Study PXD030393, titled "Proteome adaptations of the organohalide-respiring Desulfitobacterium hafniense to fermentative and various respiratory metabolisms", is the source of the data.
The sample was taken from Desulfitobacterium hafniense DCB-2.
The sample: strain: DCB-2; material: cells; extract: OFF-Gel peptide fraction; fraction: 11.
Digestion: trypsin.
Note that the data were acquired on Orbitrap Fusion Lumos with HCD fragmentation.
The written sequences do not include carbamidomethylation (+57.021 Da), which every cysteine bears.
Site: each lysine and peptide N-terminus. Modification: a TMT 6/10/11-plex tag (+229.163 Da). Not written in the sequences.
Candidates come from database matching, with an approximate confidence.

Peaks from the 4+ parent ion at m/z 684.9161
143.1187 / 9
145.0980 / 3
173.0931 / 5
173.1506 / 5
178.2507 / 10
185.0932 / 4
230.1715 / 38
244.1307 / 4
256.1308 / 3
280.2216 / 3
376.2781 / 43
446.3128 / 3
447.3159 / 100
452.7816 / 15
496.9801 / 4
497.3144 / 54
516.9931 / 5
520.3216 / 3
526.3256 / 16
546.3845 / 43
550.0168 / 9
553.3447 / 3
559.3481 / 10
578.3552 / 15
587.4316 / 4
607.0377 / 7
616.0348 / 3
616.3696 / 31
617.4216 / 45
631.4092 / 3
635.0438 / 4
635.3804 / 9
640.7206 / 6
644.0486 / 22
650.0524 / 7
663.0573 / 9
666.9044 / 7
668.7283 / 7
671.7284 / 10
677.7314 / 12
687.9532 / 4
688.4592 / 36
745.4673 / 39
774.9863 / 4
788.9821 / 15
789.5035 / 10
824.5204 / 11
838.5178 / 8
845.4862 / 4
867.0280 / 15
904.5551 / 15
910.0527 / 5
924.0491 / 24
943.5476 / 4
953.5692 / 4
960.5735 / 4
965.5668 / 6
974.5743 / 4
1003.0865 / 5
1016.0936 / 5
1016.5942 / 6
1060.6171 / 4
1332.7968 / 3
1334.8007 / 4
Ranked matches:
1) KTTDKLDSVGNTTAAVAK (99%)
Error: +5.4 ppm; Backbone bonds with an ion: 15 of 17; Source protein: Putative K(+)-stimulated pyrophosphate-energized sodium pump (hppA, B8FXV7); Residues: 445-462; Organism: Desulfitobacterium hafniense; Measured neutral mass: 2735.635 Da; Residues whose order the peaks leave open: T2-D4
Peak identities:
376.2781 y1
447.3159 y2
546.3845 y3
617.4216 y4
688.4592 y5
789.5035 y6
587.4316 b1
904.5551 b4
452.7816 b4(2+)
631.4092 b5(2+)
687.9532 b6(2+)
745.4673 b7(2+)
497.3144 b7(3+)
788.9821 b8(2+)
526.3256 b8(3+)
838.5178 b9(2+)
559.3481 b9(3+)
867.0280 b10(2+)
578.3552 b10(3+)
924.0491 b11(2+)
616.3696 b11(3+)
974.5743 b12(2+)
650.0524 b12(3+)
1060.6171 b14(2+)
965.5668 b12-H2O(2+)
1016.0936 b13-H2O(2+)
1016.5942 b13-NH3(2+)
145.0980 internal TA-CO
173.0931 internal TA
244.1307 internal SVG
230.1715 cleaved tag